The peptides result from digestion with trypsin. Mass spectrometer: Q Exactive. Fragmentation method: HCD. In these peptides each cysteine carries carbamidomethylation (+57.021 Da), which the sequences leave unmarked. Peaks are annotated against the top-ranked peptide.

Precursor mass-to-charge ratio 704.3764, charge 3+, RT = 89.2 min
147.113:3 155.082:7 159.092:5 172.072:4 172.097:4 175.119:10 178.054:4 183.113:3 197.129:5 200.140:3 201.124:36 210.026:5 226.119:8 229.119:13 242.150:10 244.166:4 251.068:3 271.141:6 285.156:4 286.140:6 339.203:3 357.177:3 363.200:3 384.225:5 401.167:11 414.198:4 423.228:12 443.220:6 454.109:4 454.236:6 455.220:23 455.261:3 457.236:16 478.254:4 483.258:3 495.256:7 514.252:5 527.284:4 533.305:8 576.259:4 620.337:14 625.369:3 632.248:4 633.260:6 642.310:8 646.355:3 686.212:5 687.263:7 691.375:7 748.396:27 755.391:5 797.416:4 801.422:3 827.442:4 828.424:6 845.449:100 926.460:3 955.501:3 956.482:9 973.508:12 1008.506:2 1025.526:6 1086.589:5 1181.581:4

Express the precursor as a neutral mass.
From (m/z − 1.00728) × 3 we get 2110.107 Da.

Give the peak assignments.
175.119 is y1, 363.200 is y3, 533.305 is y5, 620.337 is y6, 691.375 is y7, 748.396 is y8, 845.449 is y9, 423.228 is y9^2, 973.508 is y10, 1086.589 is y11, 229.119 is b2, 286.140 is b3, 401.167 is b4, 514.252 is b5, 642.310 is b6, 755.391 is b7, 926.460 is b9, 1025.526 is b10, 827.442 is y9-H2O, 828.424 is y9-NH3, 955.501 is y10-H2O, 956.482 is y10-NH3, 478.254 is y10-H2O^2, 1008.506 is b10-NH3, 201.124 is a2, 155.082 is PG internal, 172.072 is GN internal, 226.119 is QP internal, 242.150 is IQ internal, 271.141 is GNV internal, 285.156 is IGN internal, 339.203 is LQP internal, 357.177 is DIQ internal, 384.225 is IGNV internal, 414.198 is GDIQ internal, 455.261 is NVLQ internal, 483.258 is PGASGL internal

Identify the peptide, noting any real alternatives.
DIGDIQIGNVLQPGASGLTSR (very strong)

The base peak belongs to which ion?
The ion observed at m/z 845.449 is y9. It represents the last 9 residues (PGASGLTSR), charge 1+.

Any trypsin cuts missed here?
There are none.

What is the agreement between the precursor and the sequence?
That is an error of +2.6 ppm, since the calculated m/z is 704.3746.

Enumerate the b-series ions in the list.
b2, b3, b4, b5, b6, b7, b9 and b10.